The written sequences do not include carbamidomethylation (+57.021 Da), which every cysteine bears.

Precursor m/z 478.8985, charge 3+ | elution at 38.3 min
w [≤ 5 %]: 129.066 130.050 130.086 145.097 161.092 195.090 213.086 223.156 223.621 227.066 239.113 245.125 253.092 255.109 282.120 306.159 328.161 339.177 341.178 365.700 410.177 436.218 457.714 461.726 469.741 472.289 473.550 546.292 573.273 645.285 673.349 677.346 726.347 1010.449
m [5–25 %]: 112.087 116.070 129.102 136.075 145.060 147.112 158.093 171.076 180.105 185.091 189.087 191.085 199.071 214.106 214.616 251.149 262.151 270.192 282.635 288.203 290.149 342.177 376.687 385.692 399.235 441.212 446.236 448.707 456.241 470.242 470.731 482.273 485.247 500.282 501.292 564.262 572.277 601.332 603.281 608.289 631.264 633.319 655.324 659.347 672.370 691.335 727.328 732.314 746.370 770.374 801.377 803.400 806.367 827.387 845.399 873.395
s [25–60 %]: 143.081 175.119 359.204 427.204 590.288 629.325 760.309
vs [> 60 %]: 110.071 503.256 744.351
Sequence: RLETEDTSGSPSR
Confidence in the match: very high, 99%
PTMs: none; Formula: C56H95N19O25; Explained intensity: 46%; Source protein: Lamin-B2 (Lmnb2, P21619); Precursor neutral mass: 1433.674 Da; Stretches of unproven order: R1-L2
Peaks accounted for: 112.09 (imm(R-NH3)), 145.06 (int(SG)), 158.09 (y1-NH3), 161.09 (int(TS-CO)), 171.08 (int(TS-H2O)), 175.12 (y1), 180.11 (y3 2+), 185.09 (int(SP)), 189.09 (int(TS)), 214.62 (y4-H2O 2+), 223.62 (y4 2+), 245.13 (y2-NH3), 262.15 (y2), 270.19 (b2), 306.16 (b5-H2O 2+), 342.18 (y3-NH3), 359.20 (y3), 399.24 (b3), 446.24 (y4), 457.71 (b8-H2O 2+), 472.29 (a4), 482.27 (b4-H2O), 485.25 (y5-H2O), 500.28 (b4), 503.26 (y5), 572.28 (y6-H2O), 590.29 (y6), 601.33 (a5), 629.33 (b5), 691.34 (y7), 726.35 (b6-H2O), 727.33 (b6-NH3), 744.35 (b6), 806.37 (y8), 827.39 (b7-H2O), 845.40 (b7)

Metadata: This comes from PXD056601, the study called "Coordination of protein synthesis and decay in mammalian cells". The biological material was derived from Mus musculus. Proteins were subjected to digestion with trypsin. Mass spectrometer: Orbitrap Exploris 480. Fragmentation method: HCD.